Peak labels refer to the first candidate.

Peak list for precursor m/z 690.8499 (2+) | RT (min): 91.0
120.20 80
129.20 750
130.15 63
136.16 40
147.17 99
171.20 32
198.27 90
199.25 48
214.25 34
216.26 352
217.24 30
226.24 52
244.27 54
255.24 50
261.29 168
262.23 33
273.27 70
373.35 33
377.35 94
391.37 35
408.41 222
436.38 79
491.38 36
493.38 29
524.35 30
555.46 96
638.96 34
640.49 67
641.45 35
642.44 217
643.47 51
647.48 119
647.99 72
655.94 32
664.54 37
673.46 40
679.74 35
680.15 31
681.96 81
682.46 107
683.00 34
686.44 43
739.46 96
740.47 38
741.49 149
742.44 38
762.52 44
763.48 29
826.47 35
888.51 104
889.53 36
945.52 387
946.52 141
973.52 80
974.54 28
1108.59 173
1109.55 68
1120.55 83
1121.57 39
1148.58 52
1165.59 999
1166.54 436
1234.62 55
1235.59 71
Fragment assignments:
  147.17 y1
  261.29 y2
  408.41 y3
  555.46 y4
  642.44 y5
  741.49 y6
  888.51 y7
  945.52 y8
  1108.59 y9
  1165.59 y10
  647.48 y11^2
  216.26 b2
  273.27 b3
  436.38 b4
  493.38 b5
  640.49 b6
  739.46 b7
  826.47 b8
  973.52 b9
  1120.55 b10
  1234.62 b11
  129.20 y1-H2O
  244.27 y2-NH3
  391.37 y3-NH3
  1148.58 y10-NH3
  198.27 b2-H2O
  255.24 b3-H2O
  681.96 prec-H2O^2
  120.20 imm. F
  136.16 imm. Y
  641.45 b6 isotope
  643.47 y5 isotope
  740.47 b7 isotope
  742.44 y6 isotope
  889.53 y7 isotope
  946.52 y8 isotope
  974.54 b9 isotope
  1109.55 y9 isotope
  1121.57 b10 isotope
  1166.54 y10 isotope
Peptide call: SKGYGFVSFFNK, probability 99%
Explained intensity: 84%
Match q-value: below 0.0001
Protein: Cytotoxic granule associated RNA binding protein TIA1 (TIA1, P31483)
Organism: Homo sapiens
Measured neutral mass: 1379.685 Da
Order not fixed by the main ion series: none

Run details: The biological source of the sample is Homo sapiens. For digestion, trypsin was used. Fragment spectra were generated by HCD and measured on Orbitrap Fusion Lumos. Expect fragment mass errors of up to 0.5 m/z.